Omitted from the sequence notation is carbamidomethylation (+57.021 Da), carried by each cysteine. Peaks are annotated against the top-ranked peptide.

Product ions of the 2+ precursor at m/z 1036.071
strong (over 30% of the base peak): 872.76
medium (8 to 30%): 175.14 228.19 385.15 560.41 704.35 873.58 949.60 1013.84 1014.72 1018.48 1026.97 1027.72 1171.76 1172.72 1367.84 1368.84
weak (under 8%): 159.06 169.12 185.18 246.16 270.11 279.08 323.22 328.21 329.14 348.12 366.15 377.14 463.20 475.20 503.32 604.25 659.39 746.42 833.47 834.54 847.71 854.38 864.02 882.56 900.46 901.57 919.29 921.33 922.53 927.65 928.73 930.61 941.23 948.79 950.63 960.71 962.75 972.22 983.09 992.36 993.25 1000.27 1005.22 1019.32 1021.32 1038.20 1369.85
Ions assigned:
mz,ion
175.14,y1
185.18,a2
328.21,b3
385.15,b4
475.20,y4
704.35,b6
746.42,y7
833.47,y8
872.76,y16^2
882.56,b8-H2O
900.46,b8
901.57,b8 isotope
1026.97,p-H2O^2
1171.76,y11
1172.72,y11 isotope
1367.84,y13
1368.84,y13 isotope
Top hit: VLDGYRPVPQLSTLGNSVR
Confidence: 0.90
Chemical formula: C91H151N27O28 | Theoretical neutral mass: 2070.1222 Da | Explained intensity: 43% | Cleavages seen: 8 of 18 | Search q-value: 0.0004 | Protein: PROP1-like PPR domain-containing protein (TB927.1.2990, Q4GYS4) | Position in protein: 798-816

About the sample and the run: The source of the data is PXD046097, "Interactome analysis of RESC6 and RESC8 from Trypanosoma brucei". organism=Trypanosoma brucei. Sample details: strain: procyclic form 29-13; material: mitochondrial extract; extract: streptavidin pulldown of biotinylated proteins; genotype: RESC8-TurboID, RESC14 RNAi. Protein digestion was performed with trypsin. Note that the data were acquired on Orbitrap Fusion Lumos with HCD fragmentation. Fragment tolerance: 0.5 m/z.